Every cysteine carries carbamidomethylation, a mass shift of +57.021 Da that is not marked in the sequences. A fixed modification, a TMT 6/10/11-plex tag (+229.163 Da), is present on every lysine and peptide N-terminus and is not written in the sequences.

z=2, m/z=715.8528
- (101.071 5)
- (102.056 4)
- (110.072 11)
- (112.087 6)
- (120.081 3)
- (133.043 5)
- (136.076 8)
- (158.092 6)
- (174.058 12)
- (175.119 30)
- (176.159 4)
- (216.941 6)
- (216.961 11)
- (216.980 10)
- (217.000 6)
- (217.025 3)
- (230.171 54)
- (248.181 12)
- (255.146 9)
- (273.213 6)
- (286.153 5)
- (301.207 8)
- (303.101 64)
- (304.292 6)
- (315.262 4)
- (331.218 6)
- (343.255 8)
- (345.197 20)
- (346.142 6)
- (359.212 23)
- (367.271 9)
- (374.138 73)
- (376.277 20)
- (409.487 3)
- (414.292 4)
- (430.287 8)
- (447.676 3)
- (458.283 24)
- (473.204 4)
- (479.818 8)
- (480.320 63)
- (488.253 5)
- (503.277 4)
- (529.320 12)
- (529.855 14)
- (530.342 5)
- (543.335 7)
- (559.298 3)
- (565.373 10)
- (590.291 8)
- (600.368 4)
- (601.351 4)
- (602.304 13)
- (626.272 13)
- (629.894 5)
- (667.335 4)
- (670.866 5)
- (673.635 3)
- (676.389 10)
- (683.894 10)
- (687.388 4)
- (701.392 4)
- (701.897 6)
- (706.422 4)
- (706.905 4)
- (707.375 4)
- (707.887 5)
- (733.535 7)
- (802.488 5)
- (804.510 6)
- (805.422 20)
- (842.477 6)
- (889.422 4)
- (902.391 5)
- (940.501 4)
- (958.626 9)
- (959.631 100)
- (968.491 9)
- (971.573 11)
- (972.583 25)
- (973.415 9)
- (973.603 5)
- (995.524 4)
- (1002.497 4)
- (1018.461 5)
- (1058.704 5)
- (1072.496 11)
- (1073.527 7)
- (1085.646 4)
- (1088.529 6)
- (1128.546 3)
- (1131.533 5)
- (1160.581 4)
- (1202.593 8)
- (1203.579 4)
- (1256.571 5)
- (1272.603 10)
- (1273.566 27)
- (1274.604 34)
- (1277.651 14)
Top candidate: EVAFEYCQR
How sure: 99%
PTMs: only the fixed ones
Molecular formula: C60[13C]4H96N15[15N]O19S
Monoisotopic mass: 1429.6863 Da
Matched intensity: 25%
Bonds covered: 8 of 8
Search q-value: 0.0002
Neutral mass: 1429.691 Da
Order not fixed by the main ion series: none
Annotation: 101.071 = Q immonium, 102.056 = E immonium, 112.087 = R-17 immonium, 120.081 = F immonium, 133.043 = C(cam) immonium, 136.076 = Y immonium, 158.092 = y1-17, 175.119 = y1, 230.171 = intact tag, 286.153 = y2-17, 331.218 = a1, 359.212 = b1, 430.287 = a2, 458.283 = b2, 529.320 = b3, 626.272 = y4, 676.389 = b4, 805.422 = b5, 902.391 = y6, 940.501 = a6, 968.491 = b6, 973.415 = y7, 1072.496 = y8, 1128.546 = b7, 1256.571 = b8

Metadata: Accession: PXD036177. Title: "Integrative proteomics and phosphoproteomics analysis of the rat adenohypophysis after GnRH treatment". Organism(s): Rattus norvegicus. The sample: material: adenohypophysis; multiplexed conditions: negative control and GnRH (gonadorelin) treated. The digest was prepared with trypsin. Acquisition: HCD on Q Exactive HF.